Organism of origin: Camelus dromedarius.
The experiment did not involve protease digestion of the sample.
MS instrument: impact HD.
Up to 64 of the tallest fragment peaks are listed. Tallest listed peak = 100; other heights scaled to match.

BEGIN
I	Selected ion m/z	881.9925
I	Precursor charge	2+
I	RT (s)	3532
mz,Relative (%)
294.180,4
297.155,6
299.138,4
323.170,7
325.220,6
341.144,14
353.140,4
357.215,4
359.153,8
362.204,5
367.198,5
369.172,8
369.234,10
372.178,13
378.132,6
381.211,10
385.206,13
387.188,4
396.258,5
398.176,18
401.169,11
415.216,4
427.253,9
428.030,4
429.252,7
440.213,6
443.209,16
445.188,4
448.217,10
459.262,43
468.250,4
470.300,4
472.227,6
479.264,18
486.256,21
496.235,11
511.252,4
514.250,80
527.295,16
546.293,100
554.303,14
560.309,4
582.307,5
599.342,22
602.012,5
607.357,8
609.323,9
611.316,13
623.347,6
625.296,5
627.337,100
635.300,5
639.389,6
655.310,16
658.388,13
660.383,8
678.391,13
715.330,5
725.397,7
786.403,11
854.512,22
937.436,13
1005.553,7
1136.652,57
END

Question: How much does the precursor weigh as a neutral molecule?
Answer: First m/z − 1.00728, then × 2: 1761.970 Da.

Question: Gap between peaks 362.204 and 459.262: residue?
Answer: Subtraction gives 97.058, which matches the residue mass of proline (P) (97.053).

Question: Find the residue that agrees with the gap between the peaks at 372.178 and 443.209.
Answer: The match is alanine (A): gap 71.031, residue mass 71.037.

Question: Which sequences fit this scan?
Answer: LEEAALPGQPVKAPVML [99%]

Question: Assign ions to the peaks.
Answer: b6 627.337 | b5 514.250 | y11 1136.652 | y4 459.262 | y8 854.512 | a6 599.342 | a5 486.256 | b4 443.209 | y6 658.388 | b3 372.178 | int. EAAL 385.206 | b5-18 496.235 | b6-18 609.323 | int. PGQPVK 607.357 | int. PVK 325.220 | int. PVKA 396.258 | y3 362.204 | y11-17^2 560.309 | a4 415.216

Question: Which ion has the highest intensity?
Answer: m/z 627.337 represents b6, namely the first 6 residues (LEEAAL), charge 1+.